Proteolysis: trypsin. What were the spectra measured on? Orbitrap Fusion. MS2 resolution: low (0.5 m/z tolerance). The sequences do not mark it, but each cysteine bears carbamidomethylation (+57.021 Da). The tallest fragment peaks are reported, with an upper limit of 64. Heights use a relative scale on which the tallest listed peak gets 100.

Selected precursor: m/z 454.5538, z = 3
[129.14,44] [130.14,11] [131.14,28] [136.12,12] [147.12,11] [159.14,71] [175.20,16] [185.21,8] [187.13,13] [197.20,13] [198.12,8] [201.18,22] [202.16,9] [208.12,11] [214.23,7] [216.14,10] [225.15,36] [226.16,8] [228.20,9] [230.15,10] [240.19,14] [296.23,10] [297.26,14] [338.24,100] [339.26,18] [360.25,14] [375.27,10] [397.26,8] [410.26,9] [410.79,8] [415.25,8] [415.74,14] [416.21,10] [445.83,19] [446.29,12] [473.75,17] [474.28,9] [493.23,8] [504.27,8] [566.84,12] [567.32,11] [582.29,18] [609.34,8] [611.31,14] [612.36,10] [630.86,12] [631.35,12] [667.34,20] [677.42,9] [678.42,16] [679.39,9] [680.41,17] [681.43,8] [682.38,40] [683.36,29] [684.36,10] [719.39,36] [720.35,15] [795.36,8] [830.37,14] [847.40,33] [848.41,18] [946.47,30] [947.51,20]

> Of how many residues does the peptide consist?
12 amino acid residues.

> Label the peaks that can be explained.
y1 +R 175.20
y2 +Y 338.24
y4 +ED 582.29
y5 +H 719.39
y5(2+) 360.25
y6 +Q 847.40
y7 +V 946.47
y7(2+) 473.75
y9(2+) +SV 566.84
y11(2+) +GA 630.86
b2 +TG 159.14
b3 +A 230.15
b5 +SV 416.21
y6-NH3 830.37
b9-H2O(2+) 446.29
a2 131.14
imm(Y) 136.12
y5+i 720.35
y6+i 848.41
y7+i 947.51

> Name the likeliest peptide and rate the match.
TGASVVQHEDYR (99%)

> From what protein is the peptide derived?
PilT protein domain protein (Nmar_1054, A9A4H2), residues 207 to 218.

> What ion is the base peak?
The signal at m/z 338.24 is annotated y2: the last 2 residues (YR), charge 1+.